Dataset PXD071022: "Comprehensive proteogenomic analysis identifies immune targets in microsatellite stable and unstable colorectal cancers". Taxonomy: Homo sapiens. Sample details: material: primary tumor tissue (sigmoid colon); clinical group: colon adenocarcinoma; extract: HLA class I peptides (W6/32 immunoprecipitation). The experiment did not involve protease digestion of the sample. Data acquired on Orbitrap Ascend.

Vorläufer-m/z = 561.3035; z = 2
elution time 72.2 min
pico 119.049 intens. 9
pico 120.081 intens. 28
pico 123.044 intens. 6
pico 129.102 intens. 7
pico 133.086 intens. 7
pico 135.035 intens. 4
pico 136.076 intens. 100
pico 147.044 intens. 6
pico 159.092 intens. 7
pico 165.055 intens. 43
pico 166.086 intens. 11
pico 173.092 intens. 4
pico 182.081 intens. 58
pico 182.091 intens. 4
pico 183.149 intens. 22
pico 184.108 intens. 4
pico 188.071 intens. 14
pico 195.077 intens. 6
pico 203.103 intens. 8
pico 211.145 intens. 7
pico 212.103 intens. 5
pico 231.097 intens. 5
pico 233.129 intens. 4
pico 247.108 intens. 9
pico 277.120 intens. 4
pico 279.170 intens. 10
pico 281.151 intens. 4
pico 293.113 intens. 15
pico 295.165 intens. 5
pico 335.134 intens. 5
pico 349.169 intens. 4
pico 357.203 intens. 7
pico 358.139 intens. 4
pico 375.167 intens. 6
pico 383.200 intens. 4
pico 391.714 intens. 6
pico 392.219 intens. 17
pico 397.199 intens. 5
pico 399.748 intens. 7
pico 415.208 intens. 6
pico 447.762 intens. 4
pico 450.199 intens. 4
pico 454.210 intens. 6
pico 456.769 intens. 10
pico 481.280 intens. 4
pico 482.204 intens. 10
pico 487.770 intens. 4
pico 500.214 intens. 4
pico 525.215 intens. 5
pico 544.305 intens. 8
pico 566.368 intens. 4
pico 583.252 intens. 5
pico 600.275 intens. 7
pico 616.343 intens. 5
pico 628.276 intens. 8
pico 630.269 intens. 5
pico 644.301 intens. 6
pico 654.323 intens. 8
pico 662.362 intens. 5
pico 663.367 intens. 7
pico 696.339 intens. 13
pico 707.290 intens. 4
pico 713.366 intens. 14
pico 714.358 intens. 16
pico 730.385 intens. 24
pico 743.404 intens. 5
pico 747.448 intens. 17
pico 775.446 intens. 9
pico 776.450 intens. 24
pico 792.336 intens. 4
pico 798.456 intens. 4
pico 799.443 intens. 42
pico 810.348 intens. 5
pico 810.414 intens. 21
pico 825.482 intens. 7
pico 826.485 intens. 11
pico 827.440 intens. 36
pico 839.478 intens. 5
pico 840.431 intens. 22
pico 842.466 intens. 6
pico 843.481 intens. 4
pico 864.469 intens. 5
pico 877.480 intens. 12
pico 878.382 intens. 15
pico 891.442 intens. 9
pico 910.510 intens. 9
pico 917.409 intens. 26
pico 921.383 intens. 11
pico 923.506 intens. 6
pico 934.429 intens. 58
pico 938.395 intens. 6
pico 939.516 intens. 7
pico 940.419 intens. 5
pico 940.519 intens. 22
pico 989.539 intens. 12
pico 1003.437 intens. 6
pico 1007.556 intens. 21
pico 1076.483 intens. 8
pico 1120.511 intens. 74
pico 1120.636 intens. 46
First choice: NPYKNLPIY
Reliability: near certain
Lower-ranked matches: -
Calculated mass: 1120.5917 Da
Intensity explained: 34%
Peak annotations: immonium Y at 136.08, y1 at 182.08, a7 at 799.44, b7 at 827.44, b6 at 730.39, b8 at 940.52, b7-NH3 at 810.41, y8 at 1007.56, y6 at 747.45, y3 at 392.22, b6-NH3 at 713.37, y7 at 910.51, b5-NH3 at 600.28, b2-NH3 at 195.08, b8-NH3 at 923.51, b3 at 375.17, internal PYKNL at 616.34, b2 at 212.10, y2 at 295.17, b3-NH3 at 358.14, a2 at 184.11